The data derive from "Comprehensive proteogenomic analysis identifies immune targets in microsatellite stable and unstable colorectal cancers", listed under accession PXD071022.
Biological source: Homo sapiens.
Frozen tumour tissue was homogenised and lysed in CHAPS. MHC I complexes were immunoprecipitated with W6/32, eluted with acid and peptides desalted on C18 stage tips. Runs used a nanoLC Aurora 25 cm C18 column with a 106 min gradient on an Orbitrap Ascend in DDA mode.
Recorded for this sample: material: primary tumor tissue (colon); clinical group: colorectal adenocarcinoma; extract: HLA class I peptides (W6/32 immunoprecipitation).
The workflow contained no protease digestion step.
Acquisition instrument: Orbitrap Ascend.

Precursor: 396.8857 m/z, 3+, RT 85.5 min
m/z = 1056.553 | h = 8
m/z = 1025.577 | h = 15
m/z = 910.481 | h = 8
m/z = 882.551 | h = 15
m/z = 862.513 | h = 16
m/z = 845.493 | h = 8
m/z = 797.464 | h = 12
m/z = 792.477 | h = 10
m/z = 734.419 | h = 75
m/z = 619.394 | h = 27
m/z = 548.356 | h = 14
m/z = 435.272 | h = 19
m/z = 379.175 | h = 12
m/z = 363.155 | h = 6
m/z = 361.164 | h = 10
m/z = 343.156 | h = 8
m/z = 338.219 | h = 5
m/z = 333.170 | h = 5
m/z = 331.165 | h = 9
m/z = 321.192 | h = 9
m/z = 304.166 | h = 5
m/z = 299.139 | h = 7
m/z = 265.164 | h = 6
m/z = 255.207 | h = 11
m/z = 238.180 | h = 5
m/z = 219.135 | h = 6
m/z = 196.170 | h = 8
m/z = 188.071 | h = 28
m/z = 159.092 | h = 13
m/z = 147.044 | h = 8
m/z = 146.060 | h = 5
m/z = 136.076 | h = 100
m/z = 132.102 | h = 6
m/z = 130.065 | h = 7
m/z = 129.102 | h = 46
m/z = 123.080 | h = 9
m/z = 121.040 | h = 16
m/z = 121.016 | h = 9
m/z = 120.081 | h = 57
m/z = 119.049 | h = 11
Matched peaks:
y1 +L: 132.102
y3 +RF: 435.272
y4 +L: 548.356
y5 +A: 619.394
y6 +D: 734.419
y7 +K: 862.513
y8 +Y: 1025.577
b7: 910.481
y7-NH3: 845.493
a2: 299.139
imm F: 120.081
imm Y: 136.076
Peptide: YYKDALRFL, probability 99%
Modifications: none; Bonds covered: 8 of 8; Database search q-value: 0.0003; Protein's organism: Homo sapiens; Stretches of unproven order: none